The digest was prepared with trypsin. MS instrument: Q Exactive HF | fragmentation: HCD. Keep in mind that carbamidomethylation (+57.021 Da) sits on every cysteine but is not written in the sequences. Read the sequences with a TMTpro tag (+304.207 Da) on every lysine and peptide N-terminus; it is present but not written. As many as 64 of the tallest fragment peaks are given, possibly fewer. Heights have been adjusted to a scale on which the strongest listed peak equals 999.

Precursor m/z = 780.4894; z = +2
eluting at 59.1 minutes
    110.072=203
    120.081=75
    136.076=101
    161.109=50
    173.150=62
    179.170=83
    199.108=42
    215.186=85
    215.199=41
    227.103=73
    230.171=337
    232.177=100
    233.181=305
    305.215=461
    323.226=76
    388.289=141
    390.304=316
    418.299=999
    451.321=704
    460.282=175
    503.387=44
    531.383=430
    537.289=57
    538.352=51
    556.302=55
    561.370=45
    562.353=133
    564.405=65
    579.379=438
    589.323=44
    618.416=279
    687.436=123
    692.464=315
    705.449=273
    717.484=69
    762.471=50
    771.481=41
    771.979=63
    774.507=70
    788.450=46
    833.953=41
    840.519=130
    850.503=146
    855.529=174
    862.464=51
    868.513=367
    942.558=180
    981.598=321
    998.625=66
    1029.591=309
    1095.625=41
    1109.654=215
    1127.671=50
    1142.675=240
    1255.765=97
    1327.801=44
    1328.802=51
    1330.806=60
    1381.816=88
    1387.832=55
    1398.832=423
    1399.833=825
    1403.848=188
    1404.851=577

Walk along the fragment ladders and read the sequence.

Precursor at m/z 780.4894 and 2+, hence neutral mass 1558.964 Da.

y series (read from the C-terminus; start 19.018, water plus a proton):
y1 451.321: +432.303 = K(+304.21)
y2 579.379: +128.058 = Q
y3 692.464: +113.085 = L/I
y4 855.529: +163.065 = Y
y5 942.558: +87.029 = S
y6 1029.591: +87.033 = S
y7 1142.675: +113.084 = L/I
The whole peptide (MH+) lies 417.30 above the last y ion, matching L/I with the terminal +304.21

Reading from the N-terminal end, the b series starts at a proton (1.007):
b1 418.299: +417.292 = L/I with the terminal +304.21
b2 531.383: +113.084 = L/I
b3 618.416: +87.033 = S
b4 705.449: +87.033 = S
b5 868.513: +163.064 = Y
b6 981.598: +113.085 = L/I
b7 1109.654: +128.056 = Q
From the end of the b ladder to the whole peptide (MH+, less water): 432.31 = K(+304.21)

It matches LLSSYLQK, which is 1558.958 Da by calculation. The mass differences alone cannot distinguish L from I.

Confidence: 0.99
Fragment matches: 136.076 = Y immonium | 305.215 = cleaved tag | 390.304 = a(1) | 418.299 = b(1) | 451.321 = y(1) | 503.387 = a(2) | 531.383 = b(2) | 561.370 = y(2)-H2O | 562.353 = y(2)-NH3 | 579.379 = y(2) | 618.416 = b(3) | 687.436 = b(4)-H2O | 692.464 = y(3) | 705.449 = b(4) | 771.481 = precursor-H2O^2 | 771.979 = precursor-NH3^2 | 840.519 = a(5) | 850.503 = b(5)-H2O | 855.529 = y(4) | 868.513 = b(5) | 942.558 = y(5) | 981.598 = b(6) | 1029.591 = y(6) | 1109.654 = b(7) | 1142.675 = y(7)